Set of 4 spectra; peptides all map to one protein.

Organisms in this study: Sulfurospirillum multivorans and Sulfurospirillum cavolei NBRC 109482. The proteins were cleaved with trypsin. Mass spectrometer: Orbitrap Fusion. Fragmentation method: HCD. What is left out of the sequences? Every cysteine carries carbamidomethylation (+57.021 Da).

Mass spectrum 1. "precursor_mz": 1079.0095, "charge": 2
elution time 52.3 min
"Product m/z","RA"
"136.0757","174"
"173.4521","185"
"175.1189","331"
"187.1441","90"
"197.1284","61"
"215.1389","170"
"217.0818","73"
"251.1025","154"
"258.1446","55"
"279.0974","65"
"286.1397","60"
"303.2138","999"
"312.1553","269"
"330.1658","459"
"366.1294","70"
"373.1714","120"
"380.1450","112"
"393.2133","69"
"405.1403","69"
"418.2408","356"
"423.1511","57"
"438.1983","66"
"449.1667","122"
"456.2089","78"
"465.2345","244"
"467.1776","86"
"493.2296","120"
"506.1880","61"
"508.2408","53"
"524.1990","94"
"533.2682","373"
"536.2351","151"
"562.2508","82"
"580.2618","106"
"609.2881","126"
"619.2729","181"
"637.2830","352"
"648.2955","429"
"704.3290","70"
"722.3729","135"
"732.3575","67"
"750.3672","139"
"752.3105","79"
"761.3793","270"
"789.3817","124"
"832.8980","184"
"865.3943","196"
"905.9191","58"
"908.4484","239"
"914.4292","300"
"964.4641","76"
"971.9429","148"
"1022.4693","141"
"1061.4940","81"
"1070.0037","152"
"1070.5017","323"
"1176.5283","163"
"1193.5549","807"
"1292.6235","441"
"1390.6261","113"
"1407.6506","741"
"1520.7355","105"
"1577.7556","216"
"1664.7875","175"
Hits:
1. ITDYSGIDVNGNFIDDDKR	99%
Fragment matches: {"136.08": "imm. Y", "175.12": "y1", "187.14": "a2", "197.13": "b2-H2O", "215.14": "b2", "217.08": "internal-TD", "251.10": "internal-YS", "258.14": "internal-SGI", "279.10": "internal-DY", "286.14": "internal-GID", "303.21": "y2", "312.16": "b3-H2O", "330.17": "b3", "366.13": "internal-DYS", "373.17": "internal-SGID", "380.15": "internal-TDY", "418.24": "y3", "423.15": "internal-DYSG", "465.23": "a4", "467.18": "internal-TDYS", "493.23": "b4", "533.27": "y4", "562.25": "b5-H2O", "580.26": "b5", "609.29": "a6", "619.27": "b6-H2O", "637.28": "b6", "648.30": "y5", "704.33": "y12(2+)", "722.37": "a7", "732.36": "b7-H2O", "750.37": "b7", "761.38": "y6", "789.38": "y14(2+)", "832.90": "y15(2+)", "865.39": "b8", "905.92": "y16-NH3(2+)", "908.45": "y7", "914.43": "y16(2+)", "964.46": "b9", "971.94": "y17(2+)", "1022.47": "y18(2+)", "1070.00": "prec-H2O(2+)", "1070.50": "prec-NH3(2+)", "1176.53": "y10-NH3", "1193.55": "y10", "1292.62": "y11", "1390.63": "y12-NH3", "1407.65": "y12", "1520.74": "y13", "1577.76": "y14", "1664.79": "y15"}

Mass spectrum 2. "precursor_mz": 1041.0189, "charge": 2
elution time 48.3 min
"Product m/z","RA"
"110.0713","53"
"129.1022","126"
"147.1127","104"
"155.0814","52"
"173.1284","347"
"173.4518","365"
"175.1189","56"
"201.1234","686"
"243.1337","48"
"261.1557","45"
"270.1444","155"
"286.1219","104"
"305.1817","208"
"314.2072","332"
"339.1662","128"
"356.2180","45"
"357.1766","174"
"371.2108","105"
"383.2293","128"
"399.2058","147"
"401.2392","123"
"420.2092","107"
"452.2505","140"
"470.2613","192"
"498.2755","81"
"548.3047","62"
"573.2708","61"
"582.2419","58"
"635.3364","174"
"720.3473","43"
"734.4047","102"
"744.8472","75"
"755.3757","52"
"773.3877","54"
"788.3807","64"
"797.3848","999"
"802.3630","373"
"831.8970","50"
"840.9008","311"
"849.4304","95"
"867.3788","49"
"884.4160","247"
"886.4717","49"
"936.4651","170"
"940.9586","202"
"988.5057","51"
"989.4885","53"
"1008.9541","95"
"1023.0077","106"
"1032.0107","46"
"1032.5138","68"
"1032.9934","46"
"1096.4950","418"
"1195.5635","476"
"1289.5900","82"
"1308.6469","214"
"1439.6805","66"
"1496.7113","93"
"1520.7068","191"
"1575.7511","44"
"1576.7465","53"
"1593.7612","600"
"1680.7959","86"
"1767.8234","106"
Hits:
1. SIISSPGMIVCSDVSKDGTK	99%
Fragment matches: {"129.10": "y1-H2O", "147.11": "y1", "155.08": "internal-PG", "173.13": "a2", "201.12": "b2", "286.12": "internal-PGM", "305.18": "y3", "314.21": "b3", "383.23": "b4-H2O", "399.21": "internal-PGMI", "401.24": "b4", "420.21": "y4", "470.26": "b5-H2O", "498.28": "internal-PGMIV", "548.30": "y5", "635.34": "y6", "720.35": "y13(2+)", "734.40": "y7", "755.38": "b8-H2O", "773.39": "b8", "788.38": "y15-H2O(2+)", "797.38": "y15(2+)", "831.90": "y16-H2O(2+)", "840.90": "y16(2+)", "849.43": "y8", "884.42": "y17(2+)", "886.47": "b9", "936.47": "y9", "940.96": "y18(2+)", "1032.01": "prec-H2O(2+)", "1032.51": "prec-H2O(2+)+i", "1096.50": "y10", "1195.56": "y11", "1308.65": "y12", "1439.68": "y13", "1496.71": "y14", "1575.75": "y15-H2O", "1576.75": "y15-NH3", "1593.76": "y15", "1680.80": "y16", "1767.82": "y17"}

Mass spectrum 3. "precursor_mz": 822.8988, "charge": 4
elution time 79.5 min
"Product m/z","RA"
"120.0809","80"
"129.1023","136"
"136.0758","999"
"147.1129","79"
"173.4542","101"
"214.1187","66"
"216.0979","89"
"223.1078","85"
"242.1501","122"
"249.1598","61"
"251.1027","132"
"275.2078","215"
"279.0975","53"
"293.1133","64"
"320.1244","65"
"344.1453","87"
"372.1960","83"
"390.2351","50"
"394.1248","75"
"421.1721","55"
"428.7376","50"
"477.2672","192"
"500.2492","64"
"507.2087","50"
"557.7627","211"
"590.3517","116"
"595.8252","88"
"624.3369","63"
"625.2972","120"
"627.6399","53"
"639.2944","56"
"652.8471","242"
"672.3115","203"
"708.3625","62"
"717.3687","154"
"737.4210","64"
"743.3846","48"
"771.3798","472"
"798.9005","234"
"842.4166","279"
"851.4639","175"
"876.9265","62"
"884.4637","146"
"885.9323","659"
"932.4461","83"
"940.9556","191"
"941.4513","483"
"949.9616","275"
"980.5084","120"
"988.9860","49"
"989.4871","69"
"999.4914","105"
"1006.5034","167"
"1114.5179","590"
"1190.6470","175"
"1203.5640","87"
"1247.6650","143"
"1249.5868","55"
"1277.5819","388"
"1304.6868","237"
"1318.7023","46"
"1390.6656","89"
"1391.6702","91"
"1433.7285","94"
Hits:
1. VSSHFNVLDDYLQSSYEGGPLENFLSDKK	99%
Fragment matches: {"120.08": "imm. F", "129.10": "y1-H2O", "136.08": "imm. Y", "147.11": "y1", "214.12": "internal-NV", "216.10": "internal-QS", "223.11": "internal-SY-CO", "242.15": "internal-LQ", "251.10": "internal-SY", "275.21": "y2", "279.10": "internal-DY", "293.11": "internal-YE", "344.15": "internal-LDD", "390.24": "y3", "394.12": "internal-DDY", "477.27": "y4", "500.25": "b9(2+)", "507.21": "internal-LDDY", "557.76": "b10(2+)", "590.35": "y5", "595.83": "y10(2+)", "624.34": "y11(2+)", "639.29": "b11(2+)", "652.85": "y12(2+)", "672.31": "b6", "708.36": "y13-H2O(2+)", "717.37": "y13(2+)", "737.42": "y6", "743.38": "a7", "771.38": "b7", "798.90": "y14(2+)", "842.42": "y15(2+)", "851.46": "y7", "876.93": "y16-H2O(2+)", "884.46": "b8", "885.93": "y16(2+)", "940.96": "y17-H2O(2+)", "941.45": "y17-NH3(2+)", "949.96": "y17(2+)", "980.51": "y8", "999.49": "b9", "1006.50": "y18(2+)", "1114.52": "b10", "1190.65": "y10", "1247.67": "y11", "1249.59": "a11", "1277.58": "b11", "1304.69": "y12", "1390.67": "b12", "1391.67": "b12+i", "1433.73": "y13"}

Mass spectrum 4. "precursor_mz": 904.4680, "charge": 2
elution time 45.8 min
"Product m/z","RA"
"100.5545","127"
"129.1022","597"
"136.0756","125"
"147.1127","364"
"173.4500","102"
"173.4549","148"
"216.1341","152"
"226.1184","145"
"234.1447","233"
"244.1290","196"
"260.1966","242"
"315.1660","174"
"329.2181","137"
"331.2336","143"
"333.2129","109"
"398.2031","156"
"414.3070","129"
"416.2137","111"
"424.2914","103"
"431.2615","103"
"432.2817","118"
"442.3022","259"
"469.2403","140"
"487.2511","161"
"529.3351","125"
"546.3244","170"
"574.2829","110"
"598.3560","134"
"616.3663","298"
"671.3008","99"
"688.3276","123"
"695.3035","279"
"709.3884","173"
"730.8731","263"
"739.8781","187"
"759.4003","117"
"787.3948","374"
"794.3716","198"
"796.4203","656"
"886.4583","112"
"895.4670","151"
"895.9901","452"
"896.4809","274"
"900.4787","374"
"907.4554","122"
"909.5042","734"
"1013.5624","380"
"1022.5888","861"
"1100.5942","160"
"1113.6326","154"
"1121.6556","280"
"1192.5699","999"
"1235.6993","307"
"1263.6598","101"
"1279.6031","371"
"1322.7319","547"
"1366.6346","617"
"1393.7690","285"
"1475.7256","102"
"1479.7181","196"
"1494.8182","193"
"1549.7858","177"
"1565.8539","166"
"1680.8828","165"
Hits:
1. KSIISSPGMIVCSDVSK	99%
Fragment matches: {"129.10": "y1-H2O", "147.11": "y1", "216.13": "b2", "234.14": "y2", "329.22": "b3", "333.21": "y3", "414.31": "a4", "424.29": "b4-H2O", "442.30": "b4", "529.34": "b5", "598.36": "b6-H2O", "616.37": "b6", "695.30": "y6", "794.37": "y7", "895.47": "prec-H2O(2+)", "907.46": "y8", "1113.63": "b11", "1192.57": "y11", "1279.60": "y12", "1366.63": "y13", "1475.73": "b14", "1479.72": "y14"}

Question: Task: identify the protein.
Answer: Protein TolB (SMUL_0692, A0AA86AJS5, Sulfurospirillum multivorans).

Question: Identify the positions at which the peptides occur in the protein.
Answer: VSSHFNVLDDYLQSSYEGGPLENFLSDKK (62-90), KSIISSPGMIVCSDVSK (229-245), SIISSPGMIVCSDVSKDGTK (230-249), ITDYSGIDVNGNFIDDDKR (275-293).

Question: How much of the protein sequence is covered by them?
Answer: covered=69; length=422 residues; coverage=16%